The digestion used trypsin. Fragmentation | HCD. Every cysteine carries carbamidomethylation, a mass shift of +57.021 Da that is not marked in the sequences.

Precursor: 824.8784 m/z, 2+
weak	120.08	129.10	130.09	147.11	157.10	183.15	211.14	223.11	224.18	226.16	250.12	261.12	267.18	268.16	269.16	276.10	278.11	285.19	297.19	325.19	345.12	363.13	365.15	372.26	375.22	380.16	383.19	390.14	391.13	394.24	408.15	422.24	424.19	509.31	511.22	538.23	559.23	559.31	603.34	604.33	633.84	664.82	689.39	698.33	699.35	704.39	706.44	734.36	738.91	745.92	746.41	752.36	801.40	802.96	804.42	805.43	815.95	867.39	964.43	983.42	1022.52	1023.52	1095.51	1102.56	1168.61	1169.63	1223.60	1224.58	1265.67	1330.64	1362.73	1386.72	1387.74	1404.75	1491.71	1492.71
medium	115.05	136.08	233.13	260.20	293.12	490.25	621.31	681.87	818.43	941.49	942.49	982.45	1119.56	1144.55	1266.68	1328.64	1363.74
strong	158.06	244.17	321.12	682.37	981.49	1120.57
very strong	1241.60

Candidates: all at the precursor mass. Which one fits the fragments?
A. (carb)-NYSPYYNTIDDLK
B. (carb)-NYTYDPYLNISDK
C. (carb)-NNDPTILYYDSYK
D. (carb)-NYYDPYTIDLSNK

Answer: A ((carb)-NYSPYYNTIDDLK).

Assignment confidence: secure
Fragment annotation: 129.10 y1-H2O, 130.09 y1-NH3, 136.08 imm Y, 147.11 y1, 158.06 b1, 233.13 internal-PY-CO, 250.12 internal-YN-CO, 260.20 y2, 261.12 internal-PY, 278.11 internal-YN, 293.12 a2, 321.12 b2, 375.22 y3, 380.16 a3, 390.14 b3-H2O, 391.13 b3-NH3, 408.15 b3, 424.19 internal-PYY, 490.25 y4, 511.22 internal-YSPY, 538.23 internal-PYYN, 603.34 y5, 621.31 y10++, 664.82 y11++, 704.39 y6, 752.36 internal-PYYNTI, 801.40 y7-NH3, 818.43 y7, 981.49 y8, 1144.55 y9, 1223.60 y10-H2O, 1224.58 y10-NH3, 1241.60 y10, 1328.64 y11, 1491.71 y12, 1492.71 y12 isotope